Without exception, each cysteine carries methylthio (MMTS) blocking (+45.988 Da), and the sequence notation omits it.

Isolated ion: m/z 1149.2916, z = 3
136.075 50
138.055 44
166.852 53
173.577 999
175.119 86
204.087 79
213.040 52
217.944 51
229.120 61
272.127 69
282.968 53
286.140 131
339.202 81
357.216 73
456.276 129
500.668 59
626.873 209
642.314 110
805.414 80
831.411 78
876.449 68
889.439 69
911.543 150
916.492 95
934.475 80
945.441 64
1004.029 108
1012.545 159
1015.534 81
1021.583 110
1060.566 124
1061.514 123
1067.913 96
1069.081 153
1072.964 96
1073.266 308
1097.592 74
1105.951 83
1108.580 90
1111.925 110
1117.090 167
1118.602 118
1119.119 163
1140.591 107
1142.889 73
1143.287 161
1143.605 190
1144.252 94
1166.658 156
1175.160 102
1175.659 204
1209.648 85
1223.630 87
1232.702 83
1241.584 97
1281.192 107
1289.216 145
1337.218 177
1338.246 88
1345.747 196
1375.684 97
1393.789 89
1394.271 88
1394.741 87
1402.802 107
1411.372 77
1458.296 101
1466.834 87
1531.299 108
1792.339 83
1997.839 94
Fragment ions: 175.12 = y1; 229.12 = b2; 272.13 = internal-DGV; 286.14 = b3; 456.28 = y8^2+; 626.87 = y11^2+; 642.31 = b6; 911.54 = y8; 1004.03 = y18-17^2+; 1012.55 = y18^2+; 1060.57 = y19-17^2+; 1069.08 = y19^2+; 1143.29 = precursor-17^3+; 1166.66 = y21-17^2+; 1175.16 = y21^2+; 1175.66 = y21^2+ isotope; 1209.65 = b11; 1337.22 = y24-17^2+; 1345.75 = y24^2+
Ranked matches:
* IDGVEQLNNILVIGMTNRPDLIDEALLRPGR via the M+1 peak - 90%
Mods: none
Elemental formula: C149H254N44O47S
Intensity explained: 31%
From protein: Vesicle-fusing ATPase (Nsf, P46460)
Protein positions: 358-388
Stretches of unproven order: I1-D2, V4-Q6, N8-I10, G14-D20, L21-D23, E24-G30

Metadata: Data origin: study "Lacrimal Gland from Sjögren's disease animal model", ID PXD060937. The sample derives from Mus musculus. The study compares the lacrimal gland proteome of a mouse model of Sjögren's disease and aqueous-deficient dry eye with wild-type control mice. Lacrimal glands from 38-week-old male NOD-derived NOR/LtJ mice and age- and sex-matched BALB/c controls were analysed by label-free quantitative proteomics. The sample: material: lacrimal gland; strain: NOR/LtJ (NOD-derived); health: Sjögren's disease model (dry eye); time: 38 weeks of age; extract: urea lysate, S-Trap tryptic digest. Enzymatic digestion was performed using trypsin. Run on Orbitrap Fusion ETD, fragmented with HCD.